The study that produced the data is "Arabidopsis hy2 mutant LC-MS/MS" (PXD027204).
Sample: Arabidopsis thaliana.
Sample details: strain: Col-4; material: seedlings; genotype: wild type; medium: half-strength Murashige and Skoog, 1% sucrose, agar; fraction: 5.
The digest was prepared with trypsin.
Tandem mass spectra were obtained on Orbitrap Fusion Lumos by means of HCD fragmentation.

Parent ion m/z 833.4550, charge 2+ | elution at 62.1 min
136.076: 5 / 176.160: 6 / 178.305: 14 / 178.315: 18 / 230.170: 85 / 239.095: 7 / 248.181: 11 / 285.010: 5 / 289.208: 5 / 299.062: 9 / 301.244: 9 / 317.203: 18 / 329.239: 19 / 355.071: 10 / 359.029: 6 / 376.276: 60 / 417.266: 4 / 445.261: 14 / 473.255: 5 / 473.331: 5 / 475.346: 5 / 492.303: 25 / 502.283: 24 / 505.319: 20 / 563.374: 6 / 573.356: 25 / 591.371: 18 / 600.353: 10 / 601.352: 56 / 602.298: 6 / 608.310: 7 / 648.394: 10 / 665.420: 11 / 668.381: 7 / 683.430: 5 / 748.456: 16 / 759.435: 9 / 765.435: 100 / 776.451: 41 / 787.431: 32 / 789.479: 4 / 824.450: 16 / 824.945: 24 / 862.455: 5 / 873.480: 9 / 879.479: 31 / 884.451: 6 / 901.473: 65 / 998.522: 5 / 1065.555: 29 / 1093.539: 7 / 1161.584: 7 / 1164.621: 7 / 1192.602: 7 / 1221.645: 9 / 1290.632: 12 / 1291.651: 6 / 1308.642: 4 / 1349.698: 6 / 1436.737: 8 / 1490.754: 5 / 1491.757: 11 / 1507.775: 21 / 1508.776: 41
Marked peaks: 376.276 (y1) | 505.319 (y2) | 668.381 (y3) | 765.435 (y4) | 879.479 (y5) | 1065.555 (y6) | 1164.621 (y7) | 1221.645 (y8) | 1349.698 (y9) | 317.203 (b1) | 445.261 (b2) | 502.283 (b3) | 601.352 (b4) | 787.431 (b5) | 901.473 (b6) | 998.522 (b7) | 1161.584 (b8) | 1290.632 (b9) | 862.455 (y5-NH3) | 884.451 (b6-NH3) | 289.208 (a1) | 417.266 (a2) | 573.356 (a4) | 759.435 (a5) | 873.480 (a6) | 824.450 (prec-H2O++) | 824.945 (prec-NH3++) | 136.076 (imm(Y)) | 230.170 (tag ion)
Possible peptides:
- (+229.16)-SQGVWNPYEK(+229.16), secure
Elemental formula: C71[13C]8H118N16[15N]2O21
Error: +1.6 ppm
Neutral mass: 1664.895 Da